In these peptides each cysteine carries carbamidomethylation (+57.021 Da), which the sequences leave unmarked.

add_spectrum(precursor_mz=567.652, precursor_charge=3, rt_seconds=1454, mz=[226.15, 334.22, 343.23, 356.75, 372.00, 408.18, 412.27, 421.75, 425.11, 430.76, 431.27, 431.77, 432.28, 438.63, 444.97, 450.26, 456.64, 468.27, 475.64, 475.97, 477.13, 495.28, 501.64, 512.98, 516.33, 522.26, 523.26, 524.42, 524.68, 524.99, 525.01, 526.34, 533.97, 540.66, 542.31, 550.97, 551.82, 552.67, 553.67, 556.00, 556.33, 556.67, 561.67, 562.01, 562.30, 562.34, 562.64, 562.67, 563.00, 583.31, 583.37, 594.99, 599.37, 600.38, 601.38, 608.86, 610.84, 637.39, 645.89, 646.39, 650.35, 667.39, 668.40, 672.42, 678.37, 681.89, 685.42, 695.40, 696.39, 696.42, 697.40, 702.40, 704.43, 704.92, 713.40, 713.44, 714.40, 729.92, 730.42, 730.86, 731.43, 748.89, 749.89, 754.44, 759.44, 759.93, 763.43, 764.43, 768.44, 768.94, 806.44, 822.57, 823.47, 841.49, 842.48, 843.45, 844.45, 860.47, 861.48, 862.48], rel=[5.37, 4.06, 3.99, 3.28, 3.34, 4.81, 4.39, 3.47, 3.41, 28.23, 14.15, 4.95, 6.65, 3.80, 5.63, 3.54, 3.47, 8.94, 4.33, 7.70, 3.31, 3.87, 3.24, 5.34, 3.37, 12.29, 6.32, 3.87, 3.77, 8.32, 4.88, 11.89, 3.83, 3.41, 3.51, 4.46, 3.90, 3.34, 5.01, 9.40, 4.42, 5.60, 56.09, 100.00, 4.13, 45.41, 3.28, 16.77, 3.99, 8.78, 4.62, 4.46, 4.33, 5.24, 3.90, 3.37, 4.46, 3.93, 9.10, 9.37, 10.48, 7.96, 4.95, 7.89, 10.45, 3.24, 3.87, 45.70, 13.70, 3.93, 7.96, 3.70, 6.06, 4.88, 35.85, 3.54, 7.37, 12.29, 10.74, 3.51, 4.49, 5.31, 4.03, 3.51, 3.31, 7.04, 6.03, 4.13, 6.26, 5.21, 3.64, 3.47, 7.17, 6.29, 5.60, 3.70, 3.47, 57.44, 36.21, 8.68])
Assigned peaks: y3 +MQF = 425.11 | y4 +P = 522.26 | y5 +K = 650.35 | y6 +I = 763.43 | y7 +P = 860.47 | y7++ = 430.76 | y12++ = 729.92 | y13+++ +L = 524.99 | b5 = 600.38 | b6 +L = 713.40 | b7 +K = 841.49 | b9++ +PI = 526.34 | b4-H2O = 468.27 | b5-NH3 = 583.31 | b6-H2O or b12-H2O++ = 695.40 | prec-H2O+++ = 562.01 | y7 13C = 861.48
Putative peptide: ELDKNLKPIKPMQF 0.99
Modifications: none
Formula: C78H129N19O21S
Monoisotopic mass: 1699.9331 Da
Matched intensity: 43%
Bonds covered: 9 of 13
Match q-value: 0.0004
Order not shown by the fragments: D3-N5, M12-F14

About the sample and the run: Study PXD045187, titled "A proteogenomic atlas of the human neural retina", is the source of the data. Taxon: Homo sapiens. Sample conditions: material: neural retina; clinical group: healthy (no visual impairment). The enzyme used for digestion was chymotrypsin. The instrument used was timsTOF Pro 2. Fragment m/z values are accurate only to about 0.5.